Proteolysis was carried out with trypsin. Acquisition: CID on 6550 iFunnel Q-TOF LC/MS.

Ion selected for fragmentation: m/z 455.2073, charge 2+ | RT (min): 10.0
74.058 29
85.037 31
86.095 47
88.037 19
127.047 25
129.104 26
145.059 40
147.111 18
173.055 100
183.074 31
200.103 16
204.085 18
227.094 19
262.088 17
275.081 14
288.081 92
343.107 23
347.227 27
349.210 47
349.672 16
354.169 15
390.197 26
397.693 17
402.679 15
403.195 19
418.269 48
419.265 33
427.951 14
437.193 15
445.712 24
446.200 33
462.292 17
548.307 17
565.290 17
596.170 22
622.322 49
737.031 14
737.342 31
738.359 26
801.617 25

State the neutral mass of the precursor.
908.400 Da, where the mass equals 2 times (m/z − 1.00728).

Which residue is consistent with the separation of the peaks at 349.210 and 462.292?
Gap 113.082: leucine or isoleucine (L/I), residue mass 113.084.

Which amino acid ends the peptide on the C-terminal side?
Lysine, written K.

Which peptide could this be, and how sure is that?
DGDGCITTK
Chance of being right: 90%

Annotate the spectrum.
147.11: y(1), 349.21: y(3), 462.29: y(4), 622.32: y(6), 737.34: y(7), 397.69: y(8) 2+, 173.06: b(2), 288.08: b(3), 129.10: y(1)-H2O, 145.06: a(2), 446.20: prec-H2O 2+, 86.10: L/I immonium

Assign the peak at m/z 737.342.
The peak at m/z 737.342 is y(7): the last 7 residues (DGCITTK), charge 1+.

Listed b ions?
b2 and b3.

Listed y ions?
y1, y3, y4, y6, y7 and y8.